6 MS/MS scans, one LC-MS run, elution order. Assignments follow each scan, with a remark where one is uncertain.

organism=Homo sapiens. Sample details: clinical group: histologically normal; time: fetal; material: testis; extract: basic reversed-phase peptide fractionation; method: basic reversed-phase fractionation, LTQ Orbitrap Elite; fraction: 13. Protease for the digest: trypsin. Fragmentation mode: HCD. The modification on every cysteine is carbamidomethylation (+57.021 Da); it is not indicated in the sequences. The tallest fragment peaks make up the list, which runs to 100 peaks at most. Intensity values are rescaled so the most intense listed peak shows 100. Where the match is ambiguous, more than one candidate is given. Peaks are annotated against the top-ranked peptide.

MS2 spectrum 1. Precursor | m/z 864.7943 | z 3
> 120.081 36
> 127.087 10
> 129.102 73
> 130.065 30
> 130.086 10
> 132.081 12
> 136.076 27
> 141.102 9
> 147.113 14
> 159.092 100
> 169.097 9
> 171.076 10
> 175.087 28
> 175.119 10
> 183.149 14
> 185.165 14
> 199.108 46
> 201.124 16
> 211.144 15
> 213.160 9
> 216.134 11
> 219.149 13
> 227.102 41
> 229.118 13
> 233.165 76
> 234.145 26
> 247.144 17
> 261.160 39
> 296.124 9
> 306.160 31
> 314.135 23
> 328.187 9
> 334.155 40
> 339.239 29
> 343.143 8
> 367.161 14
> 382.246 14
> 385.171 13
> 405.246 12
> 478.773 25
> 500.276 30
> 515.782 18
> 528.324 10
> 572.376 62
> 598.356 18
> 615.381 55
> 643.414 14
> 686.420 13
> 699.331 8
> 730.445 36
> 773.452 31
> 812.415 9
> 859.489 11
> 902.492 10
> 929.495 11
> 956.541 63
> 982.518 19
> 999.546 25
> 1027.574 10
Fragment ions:
y1 +K: 147.11
y2 +S: 234.15
y3 +K[Carbamyl]: 405.25
y5 +PL: 615.38
y6 +A: 686.42
y7 +S: 773.45
y8 +E: 902.49
y9 +P: 999.55
y9^2: 500.28
b8: 929.50
y1-H2O: 129.10
y1-NH3: 130.09
y2-H2O: 216.13
y5-NH3: 598.36
y9-NH3: 982.52
b6-H2O: 699.33
b7-H2O: 812.42
internal-PES-H2O: 296.12
internal-PES: 314.14
internal-DLV: 328.19
internal-PLK[Carbamyl]: 382.25
internal-APES: 385.17
F immonium: 120.08
W immonium: 159.09
Putative IDs: {"ESKKEDLVFIFWAPESAPLK[Carbamyl]SK": "possible, 55%", "[Carbamyl]-ESKKEDLVFIFWAPESAPLKSK": "unlikely, 35%"}
These differ only in where the modification sits.

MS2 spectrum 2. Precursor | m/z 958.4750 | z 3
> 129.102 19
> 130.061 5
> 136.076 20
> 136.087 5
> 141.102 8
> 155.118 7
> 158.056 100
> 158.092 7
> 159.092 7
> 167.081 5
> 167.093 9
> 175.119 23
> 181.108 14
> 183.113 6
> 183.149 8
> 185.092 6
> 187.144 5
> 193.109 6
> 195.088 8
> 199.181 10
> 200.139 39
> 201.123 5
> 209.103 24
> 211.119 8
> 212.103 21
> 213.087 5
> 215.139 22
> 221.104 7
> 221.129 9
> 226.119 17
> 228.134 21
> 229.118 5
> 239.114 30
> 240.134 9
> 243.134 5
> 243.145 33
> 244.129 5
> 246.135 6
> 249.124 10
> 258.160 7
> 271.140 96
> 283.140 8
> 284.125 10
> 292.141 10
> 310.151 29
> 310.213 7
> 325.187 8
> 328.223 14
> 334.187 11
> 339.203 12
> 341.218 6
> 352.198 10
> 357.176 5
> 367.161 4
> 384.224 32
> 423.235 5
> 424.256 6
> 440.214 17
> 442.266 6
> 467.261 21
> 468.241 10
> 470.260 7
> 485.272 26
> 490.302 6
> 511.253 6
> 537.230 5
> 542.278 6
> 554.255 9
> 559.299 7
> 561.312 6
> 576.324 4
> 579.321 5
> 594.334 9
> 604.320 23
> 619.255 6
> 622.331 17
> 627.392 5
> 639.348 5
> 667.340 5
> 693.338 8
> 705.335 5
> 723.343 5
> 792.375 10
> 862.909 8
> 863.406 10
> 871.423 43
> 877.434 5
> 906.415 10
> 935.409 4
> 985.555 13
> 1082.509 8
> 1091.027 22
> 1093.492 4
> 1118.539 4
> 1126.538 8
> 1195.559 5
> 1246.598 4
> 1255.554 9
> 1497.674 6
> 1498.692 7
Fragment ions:
y1 +R: 175.12
y10^2: 693.34
y13^2 +NIE: 871.42
y17^2: 1091.03
y18^2 +A: 1126.54
b1 +[Carbamyl]-N: 158.06
b2 +I: 271.14
b3 +I: 384.22
b4 +T: 485.27
b5 +H: 622.33
y1-NH3: 158.09
y4-NH3: 542.28
y6-NH3: 792.38
y7-NH3: 906.42
y9-NH3: 1255.55
y11-NH3: 1497.67
y13-NH3^2: 862.91
y17-NH3^2: 1082.51
b4-H2O: 467.26
b4-NH3: 468.24
b5-H2O: 604.32
a1: 130.06
a2: 243.15
a5: 594.33
internal-HA-CO: 181.11
internal-IT-CO: 187.14
internal-NL-CO: 200.14
internal-LD-CO: 201.12
internal-HA: 209.10
internal-TH-CO: 211.12
internal-PN: 212.10
internal-IT: 215.14
internal-TH-H2O: 221.10
internal-NL: 228.13
internal-LD: 229.12
internal-TH: 239.11
internal-IE: 243.13
internal-APN: 283.14
internal-THA-H2O: 292.14
internal-THA: 310.15
internal-IIT-H2O: 310.21
internal-PNL: 325.19
internal-IIT: 328.22
internal-ITH-H2O: 334.19
internal-ITH: 352.20
internal-NIE: 357.18
internal-ITHA: 423.24
internal-PNLD: 440.21
internal-NIEL: 470.26
internal-PNLDN: 554.26
internal-PNLDNI: 667.34
Y immonium: 136.08
W immonium: 159.09
y13-NH3^2 13C: 863.41
Putative IDs: {"[Carbamyl]-NIITHAPNLDNIELYWNSYNNRR": "confident, 99%"}
Modifications: carbamylation on the N-terminus; Formula: C126H189N39O39

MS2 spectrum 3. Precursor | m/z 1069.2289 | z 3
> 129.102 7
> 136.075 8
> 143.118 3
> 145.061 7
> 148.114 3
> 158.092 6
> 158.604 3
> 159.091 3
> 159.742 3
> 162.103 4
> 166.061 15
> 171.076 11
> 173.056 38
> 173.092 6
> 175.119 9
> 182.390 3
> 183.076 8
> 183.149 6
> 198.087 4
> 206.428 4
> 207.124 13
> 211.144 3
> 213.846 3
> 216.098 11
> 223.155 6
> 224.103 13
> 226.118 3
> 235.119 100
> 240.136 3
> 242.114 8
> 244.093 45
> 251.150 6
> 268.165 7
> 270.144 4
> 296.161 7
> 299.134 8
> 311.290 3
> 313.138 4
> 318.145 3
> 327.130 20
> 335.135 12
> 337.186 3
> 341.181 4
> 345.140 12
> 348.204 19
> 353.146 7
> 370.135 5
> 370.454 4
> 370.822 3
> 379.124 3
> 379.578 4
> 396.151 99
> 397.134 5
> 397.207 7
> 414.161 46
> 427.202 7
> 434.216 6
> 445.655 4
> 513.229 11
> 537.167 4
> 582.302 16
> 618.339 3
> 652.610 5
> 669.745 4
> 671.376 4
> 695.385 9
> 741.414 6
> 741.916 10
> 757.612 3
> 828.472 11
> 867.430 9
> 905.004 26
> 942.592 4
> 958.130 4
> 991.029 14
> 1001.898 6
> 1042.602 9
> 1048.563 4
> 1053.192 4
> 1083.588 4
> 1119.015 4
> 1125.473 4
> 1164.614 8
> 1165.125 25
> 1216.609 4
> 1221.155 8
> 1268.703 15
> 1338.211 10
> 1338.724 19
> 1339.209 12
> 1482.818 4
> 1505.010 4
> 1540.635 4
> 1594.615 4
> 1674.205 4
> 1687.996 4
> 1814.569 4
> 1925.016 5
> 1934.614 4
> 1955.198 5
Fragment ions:
y1 +R: 175.12
y4 +MAG: 434.22
y6 +AI: 618.34
y8 +PI: 828.47
y10 +LT: 1042.60
y12 +PE: 1268.70
y14^2 +GR: 741.41
y17^2 +VVE: 905.00
y19^2 +GD: 991.03
y22^2 +YAI: 1164.61
y23^2 +I: 1221.16
y25^2 +PH: 1338.21
b1 +[Carbamyl]-E: 173.06
b2 +A: 244.09
b3 +T: 345.14
y1-NH3: 158.09
b3-H2O: 327.13
b4-H2O: 414.16
b5-H2O: 513.23
a1: 145.06
a2: 216.10
internal-PHI: 348.20
internal-PHIYA: 582.30
internal-PHIYAI: 695.39
Y immonium: 136.08
y14^2 13C: 741.92
y25^2 13C: 1338.72
Putative IDs: {"[Carbamyl]-EATSVPHIYAIGDVVEGRPELTPIAIMAGR": "confident, 99%"}
Modifications: carbamylation on the N-terminus; Formula: C141H229N39O44S

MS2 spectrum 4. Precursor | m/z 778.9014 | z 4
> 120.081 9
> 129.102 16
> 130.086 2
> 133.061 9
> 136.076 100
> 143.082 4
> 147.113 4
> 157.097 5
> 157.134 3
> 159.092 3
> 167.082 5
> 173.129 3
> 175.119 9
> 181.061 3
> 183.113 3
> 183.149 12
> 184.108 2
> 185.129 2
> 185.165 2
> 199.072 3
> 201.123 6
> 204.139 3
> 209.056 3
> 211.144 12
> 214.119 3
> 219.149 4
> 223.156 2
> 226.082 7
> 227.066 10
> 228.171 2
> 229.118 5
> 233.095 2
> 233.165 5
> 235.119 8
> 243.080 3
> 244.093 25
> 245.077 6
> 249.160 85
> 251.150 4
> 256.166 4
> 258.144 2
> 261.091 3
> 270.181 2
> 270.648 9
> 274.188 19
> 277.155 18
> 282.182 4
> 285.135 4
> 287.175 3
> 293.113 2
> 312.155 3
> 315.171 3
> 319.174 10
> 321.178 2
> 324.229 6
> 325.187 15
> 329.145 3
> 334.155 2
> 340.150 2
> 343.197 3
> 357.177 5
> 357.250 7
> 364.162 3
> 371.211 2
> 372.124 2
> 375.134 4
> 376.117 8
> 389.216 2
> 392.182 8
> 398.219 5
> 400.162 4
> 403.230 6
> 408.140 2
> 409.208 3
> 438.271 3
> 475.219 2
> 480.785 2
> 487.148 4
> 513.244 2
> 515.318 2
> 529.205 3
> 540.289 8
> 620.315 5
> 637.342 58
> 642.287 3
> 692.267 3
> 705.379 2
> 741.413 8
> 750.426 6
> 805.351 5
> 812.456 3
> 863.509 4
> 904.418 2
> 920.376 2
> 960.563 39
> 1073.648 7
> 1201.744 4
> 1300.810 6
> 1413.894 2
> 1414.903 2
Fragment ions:
y1 +R: 175.12
y2 +V: 274.19
y3 +E: 403.23
y4 +H: 540.29
y4^2: 270.65
y5 +P: 637.34
y5^2: 319.17
y6 +L: 750.43
y7 +L: 863.51
y8 +P: 960.56
y8^2: 480.79
y9 +L: 1073.65
y10 +K: 1201.74
y11 +V: 1300.81
y12 +I: 1413.89
b2 +YL: 277.16
b3 +D: 392.18
y5-NH3: 620.32
a2: 249.16
internal-LP-CO: 183.15
internal-LD-CO: 201.12
internal-LP: 211.14
internal-HI-CO: 223.16
internal-ED-H2O: 227.07
internal-VK: 228.17
internal-LD: 229.12
internal-ME-CO: 233.10
internal-PH: 235.12
internal-ME-H2O: 243.08
internal-DQ: 244.09
internal-ED: 245.08
internal-HI: 251.15
internal-ME: 261.09
internal-FH: 285.14
internal-YE: 293.11
internal-LPL: 324.23
internal-LDQ: 357.18
internal-PHE: 364.16
internal-DQM: 375.13
internal-MED: 376.12
internal-FHI: 398.22
internal-DFH: 400.16
internal-YED: 408.14
internal-DFHI: 513.24
internal-EDFH: 529.21
F immonium: 120.08
Y immonium: 136.08
y12 13C: 1414.90
Putative IDs: {"YLDQMEDLYEDFHIVKLPLLPHEVR": "confident, 99%"}
Modifications: none; Formula: C144H218N34O41S

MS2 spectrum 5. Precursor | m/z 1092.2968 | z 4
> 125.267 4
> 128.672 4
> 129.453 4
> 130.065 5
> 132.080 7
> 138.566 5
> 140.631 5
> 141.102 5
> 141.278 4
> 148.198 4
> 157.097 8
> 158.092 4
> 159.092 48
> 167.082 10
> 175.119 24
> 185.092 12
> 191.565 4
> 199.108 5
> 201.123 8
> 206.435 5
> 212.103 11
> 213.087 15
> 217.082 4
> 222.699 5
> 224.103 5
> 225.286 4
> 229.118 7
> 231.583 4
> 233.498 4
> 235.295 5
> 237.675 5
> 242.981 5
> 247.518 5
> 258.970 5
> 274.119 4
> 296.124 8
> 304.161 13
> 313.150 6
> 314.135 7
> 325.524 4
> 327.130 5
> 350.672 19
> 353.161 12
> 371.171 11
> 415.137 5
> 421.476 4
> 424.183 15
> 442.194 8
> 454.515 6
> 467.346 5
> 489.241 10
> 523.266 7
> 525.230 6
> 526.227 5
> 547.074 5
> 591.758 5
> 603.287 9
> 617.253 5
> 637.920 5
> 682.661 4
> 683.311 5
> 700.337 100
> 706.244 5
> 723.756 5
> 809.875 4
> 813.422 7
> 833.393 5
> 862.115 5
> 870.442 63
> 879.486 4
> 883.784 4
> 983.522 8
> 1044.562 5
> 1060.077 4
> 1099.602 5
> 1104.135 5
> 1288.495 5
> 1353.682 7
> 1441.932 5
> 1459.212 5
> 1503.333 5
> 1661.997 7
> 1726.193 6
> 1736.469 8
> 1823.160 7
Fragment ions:
y1 +R: 175.12
y2 +E: 304.16
y4 +NA: 489.24
y5 +N: 603.29
y6 +P: 700.34
y6^2: 350.67
y7 +L: 813.42
y8 +G: 870.44
y9 +L: 983.52
y12 +PSW: 1353.68
b2 +DI: 229.12
y1-NH3: 158.09
y6-NH3: 683.31
a2: 201.12
internal-PS-CO: 157.10
internal-PS-H2O: 167.08
internal-PS: 185.09
internal-TP: 199.11
internal-PN: 212.10
internal-PD: 213.09
internal-DT: 217.08
internal-SW: 274.12
internal-PDT-H2O: 296.12
internal-PDT: 314.14
internal-PSW-H2O: 353.16
internal-PSW: 371.17
internal-PDTQ: 442.19
internal-PNNAE: 526.23
W immonium: 159.09
Putative IDs: {"DIQM[Oxidation]PDGIRREEFVQWVELLPDTQTPSWLGLPNNAER": "probable, 90%"}
Modifications: oxidation on M4; Formula: C193H297N53O61S

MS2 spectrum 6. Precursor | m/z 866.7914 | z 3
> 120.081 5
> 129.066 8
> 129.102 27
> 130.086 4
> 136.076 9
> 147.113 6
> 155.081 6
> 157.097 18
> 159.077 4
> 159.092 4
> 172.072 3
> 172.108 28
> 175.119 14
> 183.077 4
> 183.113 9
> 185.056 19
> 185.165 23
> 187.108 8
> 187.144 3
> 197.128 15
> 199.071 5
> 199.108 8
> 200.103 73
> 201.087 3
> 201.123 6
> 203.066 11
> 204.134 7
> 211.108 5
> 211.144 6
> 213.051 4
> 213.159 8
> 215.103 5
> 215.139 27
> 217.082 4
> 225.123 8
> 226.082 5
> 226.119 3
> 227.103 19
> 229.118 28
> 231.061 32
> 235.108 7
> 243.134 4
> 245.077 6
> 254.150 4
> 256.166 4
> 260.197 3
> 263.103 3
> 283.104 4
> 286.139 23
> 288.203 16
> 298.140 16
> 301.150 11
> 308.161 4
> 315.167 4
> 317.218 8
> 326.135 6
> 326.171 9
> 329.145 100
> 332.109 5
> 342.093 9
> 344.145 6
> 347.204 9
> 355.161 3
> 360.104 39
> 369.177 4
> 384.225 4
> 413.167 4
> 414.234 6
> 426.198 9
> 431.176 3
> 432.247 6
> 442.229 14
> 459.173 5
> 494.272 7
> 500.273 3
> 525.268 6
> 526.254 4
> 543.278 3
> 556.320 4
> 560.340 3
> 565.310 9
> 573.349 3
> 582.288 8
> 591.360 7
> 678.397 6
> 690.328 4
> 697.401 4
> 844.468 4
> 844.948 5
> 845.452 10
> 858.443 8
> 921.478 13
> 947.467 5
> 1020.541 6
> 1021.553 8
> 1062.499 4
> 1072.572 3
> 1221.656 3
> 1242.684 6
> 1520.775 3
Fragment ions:
y1 +K: 147.11
y2 +L: 260.20
y6: 560.34
y7 +H: 697.40
y8 +F: 844.47
y10 +EV: 1072.57
y12 +GL: 1242.68
b2 +[Carbamyl]-GV: 200.10
b3 +E: 329.15
b4 +I: 442.23
b5 +T: 543.28
y1-H2O: 129.10
y1-NH3: 130.09
b5-H2O: 525.27
b6-H2O: 582.29
a2: 172.11
a3: 301.15
a4: 414.23
internal-PEA: 298.14
internal-AQAL: 384.23
internal-PEAQ: 426.20
F immonium: 120.08
Putative IDs: {"[Carbamyl]-GVEITGFPEAQALGLEVFHAGTALK": "confident, 99%"}
Modifications: carbamylation on the N-terminus; Formula: C118H184N30O36